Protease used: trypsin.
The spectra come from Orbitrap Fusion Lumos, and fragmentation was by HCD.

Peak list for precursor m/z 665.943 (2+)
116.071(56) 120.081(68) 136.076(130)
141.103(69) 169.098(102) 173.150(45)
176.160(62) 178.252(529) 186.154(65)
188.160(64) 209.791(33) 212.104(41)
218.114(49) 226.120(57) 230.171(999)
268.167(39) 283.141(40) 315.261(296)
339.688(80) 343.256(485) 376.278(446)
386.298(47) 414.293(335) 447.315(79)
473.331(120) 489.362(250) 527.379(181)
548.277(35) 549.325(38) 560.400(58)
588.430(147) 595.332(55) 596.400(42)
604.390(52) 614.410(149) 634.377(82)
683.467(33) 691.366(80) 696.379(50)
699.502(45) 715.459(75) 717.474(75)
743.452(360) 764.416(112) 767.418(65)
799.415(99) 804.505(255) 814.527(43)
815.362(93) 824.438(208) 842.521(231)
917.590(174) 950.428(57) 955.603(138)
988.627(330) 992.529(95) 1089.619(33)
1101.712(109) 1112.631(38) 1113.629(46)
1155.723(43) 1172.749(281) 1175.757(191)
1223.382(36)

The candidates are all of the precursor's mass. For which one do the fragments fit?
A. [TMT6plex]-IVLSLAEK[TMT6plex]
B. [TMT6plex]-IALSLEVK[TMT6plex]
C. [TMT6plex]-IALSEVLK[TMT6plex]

C. Count the b and y ions that match: 4 for A, 11 for B and 14 for C.

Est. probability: 0.99
Fragment matches:
| m/z | ion |
|---|---|
| 376.278 | y1 |
| 489.362 | y2 |
| 588.430 | y3 |
| 717.474 | y4 |
| 804.505 | y5 |
| 917.590 | y6 |
| 988.627 | y7 |
| 343.256 | b1 |
| 414.293 | b2 |
| 527.379 | b3 |
| 614.410 | b4 |
| 743.452 | b5 |
| 842.521 | b6 |
| 955.603 | b7 |
| 596.400 | b4-H2O |
| 315.261 | a1 |
| 386.298 | a2 |
| 715.459 | a5 |
| 814.527 | a6 |
| 230.171 | tag ion |